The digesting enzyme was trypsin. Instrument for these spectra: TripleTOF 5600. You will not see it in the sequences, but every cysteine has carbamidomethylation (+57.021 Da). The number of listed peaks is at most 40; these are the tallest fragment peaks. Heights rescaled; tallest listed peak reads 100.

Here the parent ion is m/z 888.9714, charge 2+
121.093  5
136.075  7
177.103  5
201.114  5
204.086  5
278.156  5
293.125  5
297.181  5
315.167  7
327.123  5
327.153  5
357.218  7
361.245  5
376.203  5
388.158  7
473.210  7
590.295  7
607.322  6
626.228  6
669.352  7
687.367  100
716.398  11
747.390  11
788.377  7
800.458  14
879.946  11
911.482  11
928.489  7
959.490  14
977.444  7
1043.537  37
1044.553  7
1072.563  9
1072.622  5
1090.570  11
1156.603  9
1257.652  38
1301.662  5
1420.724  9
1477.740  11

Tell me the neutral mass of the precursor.
1775.928 Da, from (m/z − 1.00728) × 2.

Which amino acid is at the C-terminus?
Lysine, K.

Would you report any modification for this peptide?
None to report.

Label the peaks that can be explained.
- y3+, 361.245
- y6+, 687.367
- y7+, 800.458
- y8+, 928.489
- y9+, 1043.537
- y10+, 1156.603
- y11+, 1257.652
- y12+, 1420.724
- y13+, 1477.740
- b4+, 357.218
- b10+, 1090.570
- b12+, 1301.662
- y6-H2O+, 669.352
- y8-NH3+, 911.482
- b7-H2O+, 716.398
- b9-H2O+, 959.490
- b10-H2O+, 1072.563
- prec-H2O++, 879.946
- imm Y, 136.075

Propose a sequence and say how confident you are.
LSVGYTLDQIPNDITK
Match confidence: very high
Lower-ranked matches: none